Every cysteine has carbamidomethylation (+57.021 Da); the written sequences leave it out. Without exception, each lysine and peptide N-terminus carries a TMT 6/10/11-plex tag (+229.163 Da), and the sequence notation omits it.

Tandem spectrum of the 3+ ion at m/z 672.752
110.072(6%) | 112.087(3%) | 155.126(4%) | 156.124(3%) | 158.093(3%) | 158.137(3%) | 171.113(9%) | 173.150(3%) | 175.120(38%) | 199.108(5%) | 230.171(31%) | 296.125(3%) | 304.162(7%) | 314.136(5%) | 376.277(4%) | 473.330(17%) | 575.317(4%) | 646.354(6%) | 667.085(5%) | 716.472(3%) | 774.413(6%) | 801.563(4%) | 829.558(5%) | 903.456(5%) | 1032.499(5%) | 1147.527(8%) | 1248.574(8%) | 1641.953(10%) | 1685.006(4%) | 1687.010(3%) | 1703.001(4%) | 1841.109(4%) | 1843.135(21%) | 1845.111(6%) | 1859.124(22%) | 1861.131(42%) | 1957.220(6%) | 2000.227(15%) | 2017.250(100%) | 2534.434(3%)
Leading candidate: EKLIQEGKLDR
Probability: 90%
Elemental formula: C81[13C]12H161N20[15N]3O25
Monoisotopic mass: 2015.2348 Da
Matched intensity: 21%
Backbone bonds with an ion: 3 of 10
Protein's organism: Homo sapiens
Annotated peaks:
175.120: y1
230.171: cleaved tag
829.558: b3
667.085: precursor-NH3+++
801.563: a3
158.093: y1-NH3
112.087: Imm-R-NH3
716.472: b2

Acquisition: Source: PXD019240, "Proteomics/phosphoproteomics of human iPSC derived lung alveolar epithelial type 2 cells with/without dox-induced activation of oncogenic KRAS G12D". The sample is from Homo sapiens. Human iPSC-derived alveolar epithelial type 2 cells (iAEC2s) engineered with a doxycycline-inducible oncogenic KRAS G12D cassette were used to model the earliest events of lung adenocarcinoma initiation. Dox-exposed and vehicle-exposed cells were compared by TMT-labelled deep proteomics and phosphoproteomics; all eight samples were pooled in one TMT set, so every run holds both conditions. Sample conditions: strain: iPSC line with NKX2-1 GFP and SFTPC tdTomato reporters; material: iPSC-derived alveolar epithelial type 2 cells; genotype: doxycycline-inducible KRAS G12D in AAVS1; extract: whole proteome; tmt mix: doxycycline vs vehicle. Digestion enzyme: trypsin. The experiment used Q Exactive HF-X as its mass spectrometer. These are deconvoluted peaks, so an ion of higher charge, the precursor included, can appear at its 1+ m/z.